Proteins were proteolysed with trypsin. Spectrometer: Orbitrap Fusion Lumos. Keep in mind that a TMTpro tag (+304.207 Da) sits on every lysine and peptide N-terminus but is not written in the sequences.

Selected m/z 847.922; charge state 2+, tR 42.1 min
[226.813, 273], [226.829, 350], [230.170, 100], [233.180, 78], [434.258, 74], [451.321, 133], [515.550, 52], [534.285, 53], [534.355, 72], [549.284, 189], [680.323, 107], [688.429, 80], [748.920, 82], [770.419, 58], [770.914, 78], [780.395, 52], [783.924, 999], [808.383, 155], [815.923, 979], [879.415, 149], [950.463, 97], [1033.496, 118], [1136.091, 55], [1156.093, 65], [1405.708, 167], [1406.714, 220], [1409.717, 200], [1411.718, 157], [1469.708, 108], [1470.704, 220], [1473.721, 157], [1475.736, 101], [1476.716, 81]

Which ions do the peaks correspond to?
b1 434.26
y1 451.32
y2-64 534.36
b2 549.28
b3 680.32
b4 808.38
precursor-64^2 815.92
b5 879.42
b6 950.46
b7-64 1033.50

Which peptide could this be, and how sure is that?
EDMQAAM[+15.9949]M[+15.9949]K
Confidence: 99%
Next best: none in contention

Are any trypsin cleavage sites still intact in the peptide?
None were missed.